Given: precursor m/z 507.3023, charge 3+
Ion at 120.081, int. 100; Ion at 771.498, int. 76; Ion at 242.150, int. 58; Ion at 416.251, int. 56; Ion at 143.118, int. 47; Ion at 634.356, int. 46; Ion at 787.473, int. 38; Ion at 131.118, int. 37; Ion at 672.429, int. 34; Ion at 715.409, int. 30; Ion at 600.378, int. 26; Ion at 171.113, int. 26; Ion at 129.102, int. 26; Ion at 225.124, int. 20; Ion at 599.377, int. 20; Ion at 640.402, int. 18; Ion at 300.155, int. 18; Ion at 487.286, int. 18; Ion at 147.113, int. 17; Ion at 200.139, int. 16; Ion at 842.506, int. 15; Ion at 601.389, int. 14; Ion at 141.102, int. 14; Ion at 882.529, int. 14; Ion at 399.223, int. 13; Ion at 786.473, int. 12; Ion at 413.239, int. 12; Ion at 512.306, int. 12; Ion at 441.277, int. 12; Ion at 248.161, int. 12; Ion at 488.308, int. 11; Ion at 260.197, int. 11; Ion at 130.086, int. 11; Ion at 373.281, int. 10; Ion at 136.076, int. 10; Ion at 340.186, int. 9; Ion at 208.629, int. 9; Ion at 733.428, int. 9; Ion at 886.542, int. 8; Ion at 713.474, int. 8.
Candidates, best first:
1) KLVIEGFVFAPATK [65%]
2) KLVLEGFVFAPATK [30%]
The sequence fits with Ile and with Leu.
Marked peaks (top candidate):
147.113  y1 +K
248.161  y2 +T
416.251  y4 +PA
208.629  y4²⁺
487.286  y5 +A
634.356  y6 +F
733.428  y7 +V
640.402  b6
787.473  b7 +F
886.542  b8 +V
129.102  y1-H2O
130.086  y1-NH3
399.223  y4-NH3
715.409  y7-H2O
120.081  imm. F
Likely co-fragmented peptide: GLEIPELIK, charge 2, m/z 506.31; its peaks: b2 171.113, y2 260.197, b3 300.155, y3 373.281, b4 413.239, y5 599.377

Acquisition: The sample under study is from Maribacter sp. MAR_2009_72. Recorded for this sample: strain: MAR_2009_72 (DSM 29384); material: cells; medium: HaHa_100V with 0.3 g/L casamino acids; treatment: galactose; dose: 2 g/L; time: harvest at OD600 0.25. For digestion, trypsin was used. The instrument in this experiment was Q Exactive HF; ions were fragmented by HCD.